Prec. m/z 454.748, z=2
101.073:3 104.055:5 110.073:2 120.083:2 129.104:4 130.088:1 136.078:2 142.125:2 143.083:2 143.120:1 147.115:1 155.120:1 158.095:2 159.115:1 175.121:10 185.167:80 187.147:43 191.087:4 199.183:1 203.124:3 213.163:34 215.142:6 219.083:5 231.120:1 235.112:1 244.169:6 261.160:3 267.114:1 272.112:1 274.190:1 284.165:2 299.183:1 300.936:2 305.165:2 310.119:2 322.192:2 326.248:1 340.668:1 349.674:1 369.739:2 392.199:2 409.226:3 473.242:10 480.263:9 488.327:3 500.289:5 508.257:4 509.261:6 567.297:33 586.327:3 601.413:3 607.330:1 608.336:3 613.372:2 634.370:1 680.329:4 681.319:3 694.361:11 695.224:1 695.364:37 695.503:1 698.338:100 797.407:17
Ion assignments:
175.121,y1
508.257,y4
607.330,y5
694.361,y6
215.142,b2
158.095,y1-NH3
284.165,b3-H2O
187.147,a2
120.083,Imm-F
What it could be:
* TISVGFER (85%)
Elemental formula: C40H65N11O13
Calculated mass: 907.4763 Da
Explained intensity: 16%
Order not fixed by the main ion series: T1-I2, G5-E7

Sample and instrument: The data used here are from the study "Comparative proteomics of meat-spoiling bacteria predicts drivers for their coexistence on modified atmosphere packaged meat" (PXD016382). Sample details: material: bacterial cells; medium: meat simulation medium; time: exponential growth phase. Digestion was done with trypsin. Tandem mass spectra were obtained on Q Exactive HF-X by means of HCD fragmentation.